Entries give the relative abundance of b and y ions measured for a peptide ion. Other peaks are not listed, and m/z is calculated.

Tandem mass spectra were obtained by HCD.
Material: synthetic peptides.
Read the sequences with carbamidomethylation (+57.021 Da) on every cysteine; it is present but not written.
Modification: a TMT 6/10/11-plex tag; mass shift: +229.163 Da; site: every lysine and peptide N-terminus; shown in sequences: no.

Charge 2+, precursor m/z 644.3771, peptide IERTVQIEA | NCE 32
pk 219.10 600 y2
pk 332.18 500 y3
pk 343.25 700 b1
pk 365.23 700 b4++
pk 414.76 700 b5++
pk 460.24 200 y4
pk 472.30 600 b2
pk 478.79 4199 b6++
pk 535.33 3301 b7++
pk 599.85 10000 b8++
pk 628.40 200 b3
pk 729.45 100 b4
pk 816.46 300 y7
pk 828.51 300 b5
pk 945.50 400 y8
pk 956.57 600 b6
pk 1069.66 200 b7

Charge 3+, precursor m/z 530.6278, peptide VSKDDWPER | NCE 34
pk 175.12 6299 y1
pk 329.24 500 b1
pk 387.27 300 b3++
pk 401.21 500 y3
pk 444.78 2000 b4++
pk 502.29 10000 b5++
pk 587.29 4399 y4
pk 595.33 1700 b6++
pk 631.32 300 y8++
pk 643.86 100 b7++
pk 702.32 600 y5
pk 708.38 2000 b8++

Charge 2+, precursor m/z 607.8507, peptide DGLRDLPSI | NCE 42
pk 132.10 300 y1
pk 219.13 1200 y2
pk 316.19 2900 y3
pk 336.21 1500 b4++
pk 345.20 2000 b1
pk 393.72 10000 b5++
pk 402.22 1100 b2
pk 429.27 200 y4
pk 450.26 900 b6++
pk 498.79 900 b7++
pk 515.30 1801 b3
pk 542.30 1200 b8++
pk 700.40 300 y6
pk 786.43 600 b5
pk 813.48 200 y7
pk 870.50 2700 y8
pk 899.51 200 b6

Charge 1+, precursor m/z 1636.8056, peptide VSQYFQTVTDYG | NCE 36
pk 239.10 200 y2
pk 329.24 4800 b1
pk 416.27 3799 b2
pk 544.33 10000 b3
pk 707.39 8301 b4
pk 854.46 5200 b5
pk 982.52 5498 b6
pk 1083.57 2700 b7
pk 1182.64 600 b8
pk 1398.71 600 b10

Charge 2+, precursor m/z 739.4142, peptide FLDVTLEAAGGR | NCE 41
pk 175.12 3601 y1
pk 232.14 600 y2
pk 289.16 1100 y3
pk 360.20 1300 y4
pk 377.24 5601 b1
pk 431.24 5898 y5
pk 490.32 1899 b2
pk 560.28 1100 y6
pk 605.35 10000 b3
pk 673.36 1200 y7
pk 704.42 3201 b4
pk 774.41 1801 y8
pk 805.47 4600 b5
pk 873.48 7002 y9
pk 918.55 1500 b6
pk 988.51 2000 y10
pk 1047.59 1500 b7
pk 1101.59 2100 y11
pk 1118.63 600 b8
pk 1189.67 200 b9